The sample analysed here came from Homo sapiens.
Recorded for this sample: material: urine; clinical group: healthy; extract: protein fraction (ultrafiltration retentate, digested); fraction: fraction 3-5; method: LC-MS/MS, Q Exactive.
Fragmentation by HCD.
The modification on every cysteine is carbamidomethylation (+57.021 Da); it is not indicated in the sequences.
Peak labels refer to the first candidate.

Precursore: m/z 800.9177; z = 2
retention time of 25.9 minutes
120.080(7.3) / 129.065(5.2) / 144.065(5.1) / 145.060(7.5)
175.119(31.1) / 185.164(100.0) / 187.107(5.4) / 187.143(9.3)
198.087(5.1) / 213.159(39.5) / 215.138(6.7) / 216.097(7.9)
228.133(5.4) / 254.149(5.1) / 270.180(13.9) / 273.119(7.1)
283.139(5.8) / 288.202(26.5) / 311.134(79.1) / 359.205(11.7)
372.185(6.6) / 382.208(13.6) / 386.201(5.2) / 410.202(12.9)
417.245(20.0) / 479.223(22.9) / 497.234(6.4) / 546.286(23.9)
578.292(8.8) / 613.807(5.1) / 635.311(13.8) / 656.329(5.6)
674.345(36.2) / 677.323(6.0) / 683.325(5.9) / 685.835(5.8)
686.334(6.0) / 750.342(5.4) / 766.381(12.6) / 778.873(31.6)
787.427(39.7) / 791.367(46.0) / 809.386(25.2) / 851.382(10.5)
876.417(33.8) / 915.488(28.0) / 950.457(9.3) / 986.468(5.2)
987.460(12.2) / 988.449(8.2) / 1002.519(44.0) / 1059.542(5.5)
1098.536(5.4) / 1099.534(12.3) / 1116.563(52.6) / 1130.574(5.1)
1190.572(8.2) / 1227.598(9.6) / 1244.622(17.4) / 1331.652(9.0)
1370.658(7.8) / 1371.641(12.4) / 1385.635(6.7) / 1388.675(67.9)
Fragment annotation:
* 175.119 = y1 +R
* 288.202 = y2 +L
* 417.245 = y3 +E
* 546.286 = y4 +E
* 674.345 = y5 +Q
* 787.427 = y6 +L
* 915.488 = y7 +Q
* 1002.519 = y8 +S
* 1116.563 = y9 +N
* 1244.622 = y10 +Q
* 1331.652 = y11 +S
* 1388.675 = y12 +G
* 213.159 = b2 +VI
* 270.180 = b3 +G
* 656.329 = y5-H2O
* 1099.534 = y9-NH3
* 1227.598 = y10-NH3
* 613.807 = y10-H2O++
* 1370.658 = y12-H2O
* 1371.641 = y12-NH3
* 685.835 = y12-H2O++
* 185.164 = a2
* 145.060 = internal-GS
* 198.087 = internal-SQ-H2O
* 216.097 = internal-SQ
* 273.119 = internal-GSQ
* 386.201 = internal-IGSQ
* 686.334 = y12-H2O++ M+1
Proposed sequence: VIGSQNSQLQEELR
How sure: high, 99%
Formula: C66H113N21O25
Calculated monoisotopic mass: 1599.8216 Da
Precursor error: -0.5 ppm
Bond coverage: 12 of 13
Measured neutral mass: 1599.821 Da